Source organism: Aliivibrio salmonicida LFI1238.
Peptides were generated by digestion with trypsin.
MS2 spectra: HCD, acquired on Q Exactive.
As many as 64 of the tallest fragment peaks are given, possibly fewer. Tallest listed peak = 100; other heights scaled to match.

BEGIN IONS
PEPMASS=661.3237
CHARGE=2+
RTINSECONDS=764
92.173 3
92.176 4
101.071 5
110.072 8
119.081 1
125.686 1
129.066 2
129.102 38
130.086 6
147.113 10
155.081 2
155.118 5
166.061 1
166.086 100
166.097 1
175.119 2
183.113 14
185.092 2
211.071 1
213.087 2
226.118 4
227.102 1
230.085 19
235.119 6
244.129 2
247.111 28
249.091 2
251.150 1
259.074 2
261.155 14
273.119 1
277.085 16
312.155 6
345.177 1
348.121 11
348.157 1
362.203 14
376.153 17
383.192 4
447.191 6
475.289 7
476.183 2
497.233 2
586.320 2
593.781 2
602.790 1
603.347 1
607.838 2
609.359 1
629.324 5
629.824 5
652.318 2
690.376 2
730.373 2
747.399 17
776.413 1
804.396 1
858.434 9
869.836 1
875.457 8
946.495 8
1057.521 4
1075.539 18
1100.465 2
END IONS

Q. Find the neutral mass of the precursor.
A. 1320.633 Da, calculated as (m/z − 1.00728) × 2.

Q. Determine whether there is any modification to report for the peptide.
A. Yes, it is modified: oxidation on M2.

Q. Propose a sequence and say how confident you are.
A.
1) VM[Oxidation]EAQGSQLTNK (confidence 99%)

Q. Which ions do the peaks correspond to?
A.
imm(Q): 101.071
y(1)-H2O: 129.102
y(1)-NH3: 130.086
y(1): 147.113
b(2)-CH4SO: 183.113
y(2)-NH3: 244.129
b(2): 247.111
y(2): 261.155
internal-QGS: 273.119
b(3)-CH4SO: 312.155
y(3)-NH3: 345.177
internal-M[Oxidation]EA: 348.121
a(3): 348.157
y(3): 362.203
b(3): 376.153
b(4)-CH4SO: 383.192
b(4): 447.191
y(4): 475.289
internal-M[Oxidation]EAQ: 476.183
y(5)-NH3: 586.320
y(11)-H2O^2: 602.790
y(5): 603.347
parent-CH4SO^2: 629.324
parent-CH4SO^2 iso1: 629.824
parent-H2O^2: 652.318
y(6): 690.376
y(7)-NH3: 730.373
y(7): 747.399
y(8)-NH3: 858.434
y(8): 875.457
y(9): 946.495
y(10)-H2O: 1057.521
y(10): 1075.539

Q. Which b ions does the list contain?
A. b2, b3 and b4.

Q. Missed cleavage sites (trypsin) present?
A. Missed sites: 0.

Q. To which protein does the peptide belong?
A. Serine hydroxymethyltransferase (glyA, B6EHX0), residues 43 to 54.

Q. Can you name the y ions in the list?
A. y1, y2, y3, y4, y5, y6, y7, y8, y9 and y10.